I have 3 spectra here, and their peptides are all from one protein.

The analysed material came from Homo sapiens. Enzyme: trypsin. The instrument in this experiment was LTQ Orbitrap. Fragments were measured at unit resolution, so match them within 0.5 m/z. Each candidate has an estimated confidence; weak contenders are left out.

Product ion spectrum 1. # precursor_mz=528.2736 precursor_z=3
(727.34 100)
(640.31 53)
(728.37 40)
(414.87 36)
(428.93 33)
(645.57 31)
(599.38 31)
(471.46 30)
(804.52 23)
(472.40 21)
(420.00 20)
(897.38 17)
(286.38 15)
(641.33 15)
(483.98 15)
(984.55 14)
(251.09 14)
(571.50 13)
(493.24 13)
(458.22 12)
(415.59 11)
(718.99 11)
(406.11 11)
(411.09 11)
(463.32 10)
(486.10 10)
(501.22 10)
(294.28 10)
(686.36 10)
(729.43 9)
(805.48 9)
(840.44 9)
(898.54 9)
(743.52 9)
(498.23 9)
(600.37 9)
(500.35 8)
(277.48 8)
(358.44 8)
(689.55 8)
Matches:
  RKGASVSGLSGC(cam)EFK (99%)
Fragment matches: b9(3+) (286.38); y2 (294.28); b9(2+) (428.93); b10-H2O(2+) (463.32); b5 (500.35); b11(2+) (501.22); b6 (599.38); b6 M+1 (600.37); y5 (640.31); y5 M+1 (641.33); b13(2+) (645.57); b7 (686.36); b14(2+) (718.99); y6 (727.34); y6 M+1 (728.37); b8 (743.52); y7 (840.44); y8 (897.38); y8 M+1 (898.54); y9 (984.55)

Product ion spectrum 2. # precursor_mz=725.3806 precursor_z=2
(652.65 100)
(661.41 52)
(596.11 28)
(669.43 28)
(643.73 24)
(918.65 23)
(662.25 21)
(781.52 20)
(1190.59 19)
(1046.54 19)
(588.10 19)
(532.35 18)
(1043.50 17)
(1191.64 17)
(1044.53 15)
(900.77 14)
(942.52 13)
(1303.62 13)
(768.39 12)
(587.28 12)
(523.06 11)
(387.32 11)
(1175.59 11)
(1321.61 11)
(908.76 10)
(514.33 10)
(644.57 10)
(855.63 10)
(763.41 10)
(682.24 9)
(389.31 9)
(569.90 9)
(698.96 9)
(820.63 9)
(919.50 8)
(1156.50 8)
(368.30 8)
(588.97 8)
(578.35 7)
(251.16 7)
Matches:
  KMFTSSVHKQEK (99%)
Fragment matches: b3-H2O (389.31); y4-H2O (514.33); y4 (532.35); b5-NH3 (578.35); b11(2+) or y11-H2O(2+) (652.65); y11(2+) (661.41); y5 (669.43); b6 (682.24); b7-H2O (763.41); y6 (768.39); b7 (781.52); y8 (942.52); y9 (1043.50); b9 (1046.54); b10-H2O (1156.50); y10 (1190.59); y10 M+1 (1191.64); b11 (1303.62); y11 (1321.61)

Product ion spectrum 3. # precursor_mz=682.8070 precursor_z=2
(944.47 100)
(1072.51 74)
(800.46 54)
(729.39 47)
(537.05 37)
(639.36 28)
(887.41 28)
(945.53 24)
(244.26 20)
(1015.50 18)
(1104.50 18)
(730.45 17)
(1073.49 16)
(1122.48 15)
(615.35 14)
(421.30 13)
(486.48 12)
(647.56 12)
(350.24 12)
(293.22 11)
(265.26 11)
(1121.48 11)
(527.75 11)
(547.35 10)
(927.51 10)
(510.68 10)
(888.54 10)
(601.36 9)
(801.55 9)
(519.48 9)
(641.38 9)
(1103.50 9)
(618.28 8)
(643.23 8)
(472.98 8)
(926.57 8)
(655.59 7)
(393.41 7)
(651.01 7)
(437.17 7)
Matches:
  YEGAGSANENQPK (90%)
Fragment matches: y2 (244.26); a2 (265.26); b2 (293.22); b3 (350.24); a4 (393.41); b4 (421.30); y9(2+) (472.98); y11-H2O(2+) (527.75); y11(2+) (537.05); b6-H2O (547.35); y12(2+) (601.36); y5 (615.35); b7-H2O (618.28); y6 (729.39); y6 M+1 (730.45); y7 (800.46); y7 M+1 (801.55); y8 (887.41); y8 M+1 (888.54); y9-H2O (926.57); y9-NH3 (927.51); y9 (944.47); y9 M+1 (945.53); y10 (1015.50); y11 (1072.51); y11 M+1 (1073.49); b11-H2O (1103.50); b11-NH3 (1104.50); b11 (1121.48)

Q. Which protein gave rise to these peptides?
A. Acrosomal protein KIAA1210 (KIAA1210, Q9ULL0).